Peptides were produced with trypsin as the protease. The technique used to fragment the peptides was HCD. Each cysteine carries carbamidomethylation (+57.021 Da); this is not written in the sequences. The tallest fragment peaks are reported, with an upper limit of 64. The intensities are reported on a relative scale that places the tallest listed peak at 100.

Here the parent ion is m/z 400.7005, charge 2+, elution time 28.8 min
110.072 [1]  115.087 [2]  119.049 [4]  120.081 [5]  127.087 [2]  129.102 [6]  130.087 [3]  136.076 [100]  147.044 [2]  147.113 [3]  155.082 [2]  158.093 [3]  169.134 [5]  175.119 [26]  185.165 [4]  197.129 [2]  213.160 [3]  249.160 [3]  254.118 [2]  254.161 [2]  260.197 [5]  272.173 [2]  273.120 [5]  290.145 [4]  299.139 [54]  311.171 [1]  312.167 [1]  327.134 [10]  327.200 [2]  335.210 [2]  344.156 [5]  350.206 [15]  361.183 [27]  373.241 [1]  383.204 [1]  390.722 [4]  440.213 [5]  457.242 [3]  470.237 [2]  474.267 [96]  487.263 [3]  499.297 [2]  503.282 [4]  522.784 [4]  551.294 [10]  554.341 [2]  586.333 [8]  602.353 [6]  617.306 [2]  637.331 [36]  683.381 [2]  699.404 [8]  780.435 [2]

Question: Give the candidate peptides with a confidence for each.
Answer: {"YYIADR": 0.95}

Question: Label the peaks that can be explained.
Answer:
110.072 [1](n/a)  115.087 [2](n/a)  119.049 [4](n/a)  120.081 [5](n/a)  127.087 [2](n/a)  129.102 [6](n/a)  130.087 [3](n/a)  136.076 [100](imm(Y))  147.044 [2](n/a)  147.113 [3](n/a)  155.082 [2](n/a)  158.093 [3](y1-NH3)  169.134 [5](n/a)  175.119 [26](y1)  185.165 [4](n/a)  197.129 [2](n/a)  213.160 [3](n/a)  249.160 [3](n/a)  254.118 [2](n/a)  254.161 [2](n/a)  260.197 [5](n/a)  272.173 [2](n/a)  273.120 [5](y2-NH3)  290.145 [4](y2)  299.139 [54](a2)  311.171 [1](n/a)  312.167 [1](n/a)  327.134 [10](b2)  327.200 [2](n/a)  335.210 [2](n/a)  344.156 [5](y3-NH3)  350.206 [15](n/a)  361.183 [27](y3)  373.241 [1](n/a)  383.204 [1](n/a)  390.722 [4](n/a)  440.213 [5](b3)  457.242 [3](y4-NH3)  470.237 [2](n/a)  474.267 [96](y4)  487.263 [3](n/a)  499.297 [2](n/a)  503.282 [4](n/a)  522.784 [4](n/a)  551.294 [10](n/a)  554.341 [2](n/a)  586.333 [8](n/a)  602.353 [6](n/a)  617.306 [2](n/a)  637.331 [36](y5)  683.381 [2](n/a)  699.404 [8](n/a)  780.435 [2](n/a)